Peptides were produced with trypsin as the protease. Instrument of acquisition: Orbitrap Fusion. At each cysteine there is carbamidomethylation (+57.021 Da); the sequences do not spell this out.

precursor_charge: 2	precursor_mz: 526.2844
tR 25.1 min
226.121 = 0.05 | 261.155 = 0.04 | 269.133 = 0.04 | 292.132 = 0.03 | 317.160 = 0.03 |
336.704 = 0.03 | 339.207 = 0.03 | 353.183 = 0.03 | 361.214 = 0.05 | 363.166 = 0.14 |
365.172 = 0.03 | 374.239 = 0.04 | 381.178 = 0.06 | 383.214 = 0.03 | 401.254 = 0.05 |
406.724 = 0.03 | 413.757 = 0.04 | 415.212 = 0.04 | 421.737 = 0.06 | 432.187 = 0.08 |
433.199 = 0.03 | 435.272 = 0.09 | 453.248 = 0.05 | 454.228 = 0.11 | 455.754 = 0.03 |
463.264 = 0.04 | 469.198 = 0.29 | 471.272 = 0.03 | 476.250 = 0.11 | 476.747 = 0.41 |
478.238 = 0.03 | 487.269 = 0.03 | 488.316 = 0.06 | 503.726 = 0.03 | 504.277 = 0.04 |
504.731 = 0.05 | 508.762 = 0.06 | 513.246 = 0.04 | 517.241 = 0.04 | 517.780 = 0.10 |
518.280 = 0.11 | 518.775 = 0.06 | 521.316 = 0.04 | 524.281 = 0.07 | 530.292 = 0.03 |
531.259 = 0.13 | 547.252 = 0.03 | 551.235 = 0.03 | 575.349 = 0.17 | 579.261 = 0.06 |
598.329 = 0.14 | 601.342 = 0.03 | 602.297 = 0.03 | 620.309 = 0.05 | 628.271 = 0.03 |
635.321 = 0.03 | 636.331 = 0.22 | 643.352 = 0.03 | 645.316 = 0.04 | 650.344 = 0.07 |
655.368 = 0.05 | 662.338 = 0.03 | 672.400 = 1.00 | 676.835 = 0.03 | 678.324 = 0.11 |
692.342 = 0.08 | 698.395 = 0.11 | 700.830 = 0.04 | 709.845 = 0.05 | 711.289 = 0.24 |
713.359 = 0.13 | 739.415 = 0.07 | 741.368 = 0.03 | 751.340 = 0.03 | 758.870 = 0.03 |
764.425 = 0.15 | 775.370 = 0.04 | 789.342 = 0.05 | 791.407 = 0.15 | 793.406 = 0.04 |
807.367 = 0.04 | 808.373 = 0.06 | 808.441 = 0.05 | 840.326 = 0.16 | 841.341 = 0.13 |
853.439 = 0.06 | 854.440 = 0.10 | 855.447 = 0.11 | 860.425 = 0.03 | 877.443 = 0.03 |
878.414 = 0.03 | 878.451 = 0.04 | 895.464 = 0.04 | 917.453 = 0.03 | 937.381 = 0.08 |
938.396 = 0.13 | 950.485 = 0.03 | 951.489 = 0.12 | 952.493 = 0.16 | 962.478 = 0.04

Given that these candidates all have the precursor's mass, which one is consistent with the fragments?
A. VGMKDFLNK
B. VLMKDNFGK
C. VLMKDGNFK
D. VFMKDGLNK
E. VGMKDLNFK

It is A, VGMKDFLNK.

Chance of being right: 0.99
Fragment assignments:
261.155 y2+
374.239 y3+
432.187 int GMKD
476.747 y8++
504.277 y4-NH3+
513.246 b5-H2O+
531.259 b5+
636.331 y5+
678.324 b6+
764.425 y6+
791.407 b7+
895.464 y7+
952.493 y8+